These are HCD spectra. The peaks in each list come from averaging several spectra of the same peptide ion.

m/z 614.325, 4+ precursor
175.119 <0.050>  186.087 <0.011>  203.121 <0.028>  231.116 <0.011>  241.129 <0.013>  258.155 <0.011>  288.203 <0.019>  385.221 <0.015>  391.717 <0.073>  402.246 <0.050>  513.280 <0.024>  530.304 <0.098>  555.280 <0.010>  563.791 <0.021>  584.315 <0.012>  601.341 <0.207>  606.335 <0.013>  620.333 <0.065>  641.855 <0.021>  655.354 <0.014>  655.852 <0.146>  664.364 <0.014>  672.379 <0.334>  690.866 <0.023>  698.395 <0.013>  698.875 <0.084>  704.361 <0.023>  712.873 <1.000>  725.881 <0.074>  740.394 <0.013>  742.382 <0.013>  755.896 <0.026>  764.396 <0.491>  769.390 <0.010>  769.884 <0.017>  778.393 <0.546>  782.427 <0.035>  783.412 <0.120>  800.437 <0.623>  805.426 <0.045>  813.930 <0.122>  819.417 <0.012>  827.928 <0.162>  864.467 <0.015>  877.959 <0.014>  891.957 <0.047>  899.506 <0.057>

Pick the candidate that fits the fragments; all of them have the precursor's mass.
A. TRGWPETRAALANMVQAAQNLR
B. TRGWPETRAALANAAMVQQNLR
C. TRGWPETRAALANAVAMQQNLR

A; TRGWPETRAALANMVQAAQNLR. Matched b and y ions per candidate: 17 for A, 11 for B and 11 for C.

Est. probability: 99%
Annotation:
y1	175.119
internal-AN	186.087
internal-MV-CO	203.121
internal-MV	231.116
b2-NH3	241.129
b2	258.155
y2	288.203
y3-NH3	385.221
y3	402.246
y4-NH3	513.280
y4	530.304
b10-NH3++	555.280
b10++	563.791
y5-NH3	584.315
y5	601.341
b11++	620.333
y6-NH3	655.354
b12++	655.852
y6	672.379
b13-NH3++	704.361
b13++	712.873
b14-H2O++	769.390
b14-NH3++	769.884
b14++	778.393
y7-NH3	783.412
y7	800.437
y15-NH3++	805.426
b15-NH3++	819.417
b15++	827.928
y16++	864.467
b16++	891.957
y8	899.506